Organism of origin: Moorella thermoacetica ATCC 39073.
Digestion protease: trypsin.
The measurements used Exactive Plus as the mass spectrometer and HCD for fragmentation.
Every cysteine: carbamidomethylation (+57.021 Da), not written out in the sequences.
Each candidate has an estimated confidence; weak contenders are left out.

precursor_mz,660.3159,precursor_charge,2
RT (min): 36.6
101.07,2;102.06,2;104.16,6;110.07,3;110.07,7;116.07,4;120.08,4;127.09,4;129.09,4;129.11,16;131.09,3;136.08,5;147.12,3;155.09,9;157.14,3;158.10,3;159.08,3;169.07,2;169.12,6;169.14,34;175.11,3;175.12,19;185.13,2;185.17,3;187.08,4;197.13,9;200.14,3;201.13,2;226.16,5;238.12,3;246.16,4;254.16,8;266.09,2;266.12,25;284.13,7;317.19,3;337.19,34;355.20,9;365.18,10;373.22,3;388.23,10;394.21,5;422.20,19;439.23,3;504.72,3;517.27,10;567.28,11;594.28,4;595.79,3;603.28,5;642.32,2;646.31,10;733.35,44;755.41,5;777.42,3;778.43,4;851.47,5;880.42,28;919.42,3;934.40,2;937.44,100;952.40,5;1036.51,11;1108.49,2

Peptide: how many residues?
It has 13 residues.

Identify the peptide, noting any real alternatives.
EGPVGFSEEAAAR
Certainty: firm, 99%

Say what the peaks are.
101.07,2 [unknown];102.06,2 [unknown];104.16,6 [unknown];110.07,3 [unknown];110.07,7 [unknown];116.07,4 [unknown];120.08,4 [unknown];127.09,4 [unknown];129.09,4 [unknown];129.11,16 [unknown];131.09,3 [unknown];136.08,5 [unknown];147.12,3 [unknown];155.09,9 [unknown];157.14,3 [unknown];158.10,3 [unknown];159.08,3 [unknown];169.07,2 [unknown];169.12,6 [unknown];169.14,34 [unknown];175.11,3 [unknown];175.12,19 [unknown];185.13,2 [unknown];185.17,3 [unknown];187.08,4 [unknown];197.13,9 [unknown];200.14,3 [unknown];201.13,2 [unknown];226.16,5 [unknown];238.12,3 [unknown];246.16,4 [unknown];254.16,8 [unknown];266.09,2 [unknown];266.12,25 [unknown];284.13,7 [unknown];317.19,3 [y3];337.19,34 [unknown];355.20,9 [unknown];365.18,10 [b4-18];373.22,3 [unknown];388.23,10 [y4];394.21,5 [unknown];422.20,19 [b5-18];439.23,3 [unknown];504.72,3 [unknown];517.27,10 [y5];567.28,11 [y11^2];594.28,4 [unknown];595.79,3 [y12^2];603.28,5 [unknown];642.32,2 [unknown];646.31,10 [y6];733.35,44 [y7];755.41,5 [unknown];777.42,3 [unknown];778.43,4 [unknown];851.47,5 [unknown];880.42,28 [y8];919.42,3 [y9-18];934.40,2 [unknown];937.44,100 [y9];952.40,5 [unknown];1036.51,11 [y10];1108.49,2 [unknown]

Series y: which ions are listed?
y3, y4, y5, y6, y7, y8, y9, y10, y11 and y12.